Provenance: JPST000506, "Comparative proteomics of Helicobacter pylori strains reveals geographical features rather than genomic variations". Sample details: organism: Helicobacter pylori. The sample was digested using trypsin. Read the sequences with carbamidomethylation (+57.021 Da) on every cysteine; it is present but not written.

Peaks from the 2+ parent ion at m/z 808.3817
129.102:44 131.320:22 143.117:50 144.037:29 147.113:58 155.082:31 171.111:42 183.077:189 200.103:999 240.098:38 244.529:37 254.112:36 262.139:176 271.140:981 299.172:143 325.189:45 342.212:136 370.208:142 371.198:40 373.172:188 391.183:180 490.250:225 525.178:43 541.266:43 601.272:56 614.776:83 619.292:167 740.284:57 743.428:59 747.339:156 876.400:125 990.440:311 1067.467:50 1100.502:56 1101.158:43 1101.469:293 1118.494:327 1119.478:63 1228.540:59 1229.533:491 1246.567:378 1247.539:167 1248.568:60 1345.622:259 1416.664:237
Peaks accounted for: 147.113 = y1 +K | 262.139 = y2 +D | 391.183 = y3 +E | 490.250 = y4 +V | 619.292 = y5 +E | 876.400 = y7 +EQ | 990.440 = y8 +N | 1118.494 = y9 +Q | 1345.622 = y11 +VQ | 1416.664 = y12 +A | 200.103 = b2 +AQ | 271.140 = b3 +A | 370.208 = b4 +V | 129.102 = y1-18 | 373.172 = y3-18 | 1101.469 = y9-17 | 1228.540 = y10-18 | 1229.533 = y10-17 | 614.776 = y10-18^2 | 183.077 = b2-17 | 254.112 = b3-17 | 342.212 = a4 | 143.117 = AV-28 internal | 171.111 = AV internal | 299.172 = QAV internal
Matches:
- AQAVQQNEQEVEDK 99%
Mods: none
Elemental formula: C65H106N20O28
Precursor mass error: +0.2 ppm
Share of listed intensity explained: 80%
Neutral mass: 1614.749 Da
Residues the ladder does not order: A1-Q2, E8-Q9